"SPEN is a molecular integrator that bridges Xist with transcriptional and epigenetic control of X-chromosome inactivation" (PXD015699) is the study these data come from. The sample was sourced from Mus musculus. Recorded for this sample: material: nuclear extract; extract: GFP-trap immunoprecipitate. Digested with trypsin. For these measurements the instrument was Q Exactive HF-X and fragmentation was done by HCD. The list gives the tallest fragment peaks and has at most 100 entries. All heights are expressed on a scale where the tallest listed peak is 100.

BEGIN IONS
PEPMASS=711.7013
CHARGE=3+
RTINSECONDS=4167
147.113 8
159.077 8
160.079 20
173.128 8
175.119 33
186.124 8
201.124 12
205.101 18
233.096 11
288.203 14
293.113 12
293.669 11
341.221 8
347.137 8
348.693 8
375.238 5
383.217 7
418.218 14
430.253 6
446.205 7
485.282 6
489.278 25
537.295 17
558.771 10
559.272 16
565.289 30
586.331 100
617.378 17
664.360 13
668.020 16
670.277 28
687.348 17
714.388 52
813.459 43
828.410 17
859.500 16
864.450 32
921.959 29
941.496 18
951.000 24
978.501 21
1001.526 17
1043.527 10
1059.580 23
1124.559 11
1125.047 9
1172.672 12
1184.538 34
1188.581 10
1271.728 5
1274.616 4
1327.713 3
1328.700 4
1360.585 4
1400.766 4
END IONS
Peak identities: y1 175.119; a2 205.101; b2 233.096; y3 375.238; y7 2+ 430.253; y4 489.278; y5 617.378; y18 3+ 668.020; y7 859.500; y17 2+ 951.000; y18 2+ 1001.526; y9 1059.580; y10 1172.672; y11 1271.728; y12 1400.766
First choice: MTGEEGKEVIAEIEKNLSR (0.99)
PTMs: none
Molecular formula: C89H153N25O33S
Monoisotopic mass: 2132.0783 Da
Precursor mass error: +1.8 ppm
Measured neutral mass: 2132.082 Da
Stretches of unproven order: G3-K7, A11-E12, I13-E14, L17-S18